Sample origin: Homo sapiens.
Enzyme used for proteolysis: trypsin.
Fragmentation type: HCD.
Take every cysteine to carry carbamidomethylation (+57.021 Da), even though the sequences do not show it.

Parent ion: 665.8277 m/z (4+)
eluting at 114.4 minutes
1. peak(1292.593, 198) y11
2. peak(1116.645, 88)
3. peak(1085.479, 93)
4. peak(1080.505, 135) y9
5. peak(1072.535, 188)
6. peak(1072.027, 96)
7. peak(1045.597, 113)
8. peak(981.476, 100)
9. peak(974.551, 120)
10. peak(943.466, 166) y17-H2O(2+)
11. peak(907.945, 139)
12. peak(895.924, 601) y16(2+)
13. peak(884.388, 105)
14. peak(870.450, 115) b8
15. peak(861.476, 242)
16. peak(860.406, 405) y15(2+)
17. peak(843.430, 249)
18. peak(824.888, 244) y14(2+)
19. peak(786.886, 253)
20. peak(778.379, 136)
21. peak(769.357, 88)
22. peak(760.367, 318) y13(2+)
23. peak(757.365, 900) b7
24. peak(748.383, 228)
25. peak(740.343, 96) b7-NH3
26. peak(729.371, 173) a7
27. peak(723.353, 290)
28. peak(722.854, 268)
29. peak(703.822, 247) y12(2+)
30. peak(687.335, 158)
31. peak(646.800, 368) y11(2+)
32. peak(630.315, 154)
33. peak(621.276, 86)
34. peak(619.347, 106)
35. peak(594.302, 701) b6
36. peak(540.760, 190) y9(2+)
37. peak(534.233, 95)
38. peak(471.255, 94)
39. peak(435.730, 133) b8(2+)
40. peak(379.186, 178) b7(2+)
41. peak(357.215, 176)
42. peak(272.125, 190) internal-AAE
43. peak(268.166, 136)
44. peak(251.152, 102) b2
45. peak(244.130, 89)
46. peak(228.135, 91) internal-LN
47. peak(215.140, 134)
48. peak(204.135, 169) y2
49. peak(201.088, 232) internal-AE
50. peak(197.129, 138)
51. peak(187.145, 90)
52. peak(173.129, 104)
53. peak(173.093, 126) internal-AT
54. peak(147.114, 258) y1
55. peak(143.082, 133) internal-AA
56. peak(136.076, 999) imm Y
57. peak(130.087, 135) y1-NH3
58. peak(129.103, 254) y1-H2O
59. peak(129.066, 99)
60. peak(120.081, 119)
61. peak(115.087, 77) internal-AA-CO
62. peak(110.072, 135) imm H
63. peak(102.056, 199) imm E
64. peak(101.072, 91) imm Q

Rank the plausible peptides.
HLATGNYLAAELNPDYRDAQNEGK
Certainty: very high, 99%
Close rivals: none in contention

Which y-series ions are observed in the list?
y1, y2, y9, y11, y12, y13, y14, y15 and y16.

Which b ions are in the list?
b2, b6, b7 and b8.